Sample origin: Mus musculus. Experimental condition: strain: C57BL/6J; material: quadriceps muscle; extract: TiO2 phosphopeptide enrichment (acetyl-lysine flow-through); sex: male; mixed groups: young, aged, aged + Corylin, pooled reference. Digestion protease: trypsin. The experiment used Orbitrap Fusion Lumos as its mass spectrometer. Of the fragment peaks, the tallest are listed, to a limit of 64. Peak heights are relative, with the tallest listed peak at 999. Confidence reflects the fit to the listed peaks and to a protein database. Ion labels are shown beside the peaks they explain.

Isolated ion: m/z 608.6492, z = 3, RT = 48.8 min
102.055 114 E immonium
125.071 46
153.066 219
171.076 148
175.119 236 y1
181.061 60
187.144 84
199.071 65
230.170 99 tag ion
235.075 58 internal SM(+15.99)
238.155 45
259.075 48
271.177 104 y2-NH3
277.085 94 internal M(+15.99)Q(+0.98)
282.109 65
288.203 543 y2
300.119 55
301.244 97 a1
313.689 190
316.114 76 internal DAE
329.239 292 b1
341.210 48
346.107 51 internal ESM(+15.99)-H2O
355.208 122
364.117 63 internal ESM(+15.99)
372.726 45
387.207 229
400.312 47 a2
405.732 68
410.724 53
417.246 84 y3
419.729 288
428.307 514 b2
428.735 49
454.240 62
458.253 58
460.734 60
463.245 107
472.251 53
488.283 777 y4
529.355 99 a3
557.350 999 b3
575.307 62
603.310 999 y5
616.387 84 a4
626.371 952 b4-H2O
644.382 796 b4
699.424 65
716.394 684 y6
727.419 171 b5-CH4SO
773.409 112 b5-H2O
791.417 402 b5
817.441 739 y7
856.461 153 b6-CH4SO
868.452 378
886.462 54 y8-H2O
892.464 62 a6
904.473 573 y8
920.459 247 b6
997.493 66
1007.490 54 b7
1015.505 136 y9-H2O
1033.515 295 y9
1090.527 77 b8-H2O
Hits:
  (+229.16)-VVESM(+15.99)Q(+0.98)STLDAEIR - 0.99
Explained intensity: 79%
Order not shown by the fragments: none